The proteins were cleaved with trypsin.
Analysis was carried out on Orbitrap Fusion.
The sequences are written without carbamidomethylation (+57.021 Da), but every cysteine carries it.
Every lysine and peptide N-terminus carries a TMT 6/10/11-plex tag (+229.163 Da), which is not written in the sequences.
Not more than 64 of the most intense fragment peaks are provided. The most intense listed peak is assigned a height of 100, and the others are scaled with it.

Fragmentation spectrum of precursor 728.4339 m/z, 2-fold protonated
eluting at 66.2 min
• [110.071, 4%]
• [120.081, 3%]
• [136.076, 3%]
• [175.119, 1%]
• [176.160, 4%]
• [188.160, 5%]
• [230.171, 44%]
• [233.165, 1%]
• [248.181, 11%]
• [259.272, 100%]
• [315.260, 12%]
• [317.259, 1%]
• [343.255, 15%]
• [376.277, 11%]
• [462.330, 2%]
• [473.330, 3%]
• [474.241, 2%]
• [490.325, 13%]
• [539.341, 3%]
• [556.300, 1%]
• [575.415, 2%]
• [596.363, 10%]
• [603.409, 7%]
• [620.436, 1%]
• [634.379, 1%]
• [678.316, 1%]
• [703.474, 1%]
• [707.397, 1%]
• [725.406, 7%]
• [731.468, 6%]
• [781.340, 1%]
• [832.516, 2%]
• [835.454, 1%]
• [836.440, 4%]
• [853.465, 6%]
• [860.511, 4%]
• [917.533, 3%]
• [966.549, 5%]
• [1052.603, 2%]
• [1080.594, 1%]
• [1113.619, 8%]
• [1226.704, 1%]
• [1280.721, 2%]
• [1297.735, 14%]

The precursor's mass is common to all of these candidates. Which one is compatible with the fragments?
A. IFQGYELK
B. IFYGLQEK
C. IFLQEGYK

Answer: C
The counts of b and y ions that match are 6 for A, 6 for B and 14 for C.

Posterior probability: 99%
Annotation: imm. F at 120.081 | imm. Y at 136.076 | whole tag at 230.171 | a1 at 315.260 | b1 at 343.255 | y1 at 376.277 | a2 at 462.330 | b2 at 490.325 | y2 at 539.341 | a3 at 575.415 | y3 at 596.363 | b3 at 603.409 | a4 at 703.474 | y4-H2O at 707.397 | y4 at 725.406 | b4 at 731.468 | a5 at 832.516 | y5-H2O at 835.454 | y5-NH3 at 836.440 | y5 at 853.465 | b5 at 860.511 | b6 at 917.533 | y6 at 966.549 | a7 at 1052.603 | b7 at 1080.594 | y7 at 1113.619